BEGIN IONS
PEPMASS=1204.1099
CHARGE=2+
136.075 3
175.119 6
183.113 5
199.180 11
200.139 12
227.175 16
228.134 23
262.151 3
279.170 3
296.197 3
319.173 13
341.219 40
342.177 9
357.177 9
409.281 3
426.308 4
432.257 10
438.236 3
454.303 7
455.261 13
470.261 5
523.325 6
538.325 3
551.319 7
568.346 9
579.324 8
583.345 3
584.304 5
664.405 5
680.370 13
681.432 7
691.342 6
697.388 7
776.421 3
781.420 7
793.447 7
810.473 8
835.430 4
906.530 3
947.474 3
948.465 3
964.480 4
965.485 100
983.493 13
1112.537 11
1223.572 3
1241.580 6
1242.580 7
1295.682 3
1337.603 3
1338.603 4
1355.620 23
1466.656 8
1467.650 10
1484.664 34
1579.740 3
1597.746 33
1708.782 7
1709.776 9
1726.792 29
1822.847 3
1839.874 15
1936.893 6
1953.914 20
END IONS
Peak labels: 175.119 is y1, 199.180 is a2, 200.139 is int LN-28, 227.175 is b2, 228.134 is int LN, 262.151 is y2, 319.173 is y3, 341.219 is b3, 342.177 is int NIN, 357.177 is int NLE, 426.308 is a4, 432.257 is y4, 454.303 is b4, 455.261 is int LNIN, 470.261 is int INLE, 551.319 is b5-17, 568.346 is b5, 579.324 is y5, 664.405 is b6-17, 680.370 is y6, 681.432 is b6, 781.420 is y7, 793.447 is b7-17, 810.473 is b7, 906.530 is b8-17, 965.485 is y8-18, 983.493 is y8, 1112.537 is y9, 1223.572 is y10-18, 1241.580 is y10, 1242.580 is y10+i, 1295.682 is b11, 1337.603 is y11-18, 1338.603 is y11-17, 1355.620 is y11, 1466.656 is y12-18, 1467.650 is y12-17, 1484.664 is y12, 1579.740 is y13-18, 1597.746 is y13, 1708.782 is y14-18, 1709.776 is y14-18+i, 1726.792 is y14, 1822.847 is y15-17, 1839.874 is y15, 1936.893 is y16-17, 1953.914 is y16
Top hit: ILNINLEIENEEW[Oxidation]TTFLGSR
Confidence: firm
Error: -0.6 ppm | Explained intensity: 90% | Cleavages seen: 18 of 19

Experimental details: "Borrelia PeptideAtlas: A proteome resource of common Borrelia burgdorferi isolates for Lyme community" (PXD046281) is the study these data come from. The sample material stems from Borreliella burgdorferi. The sample: run type: fraction series; strain: B31-5A4; extract: total proteome, high pH reversed-phase fractionation; fraction: fraction 6.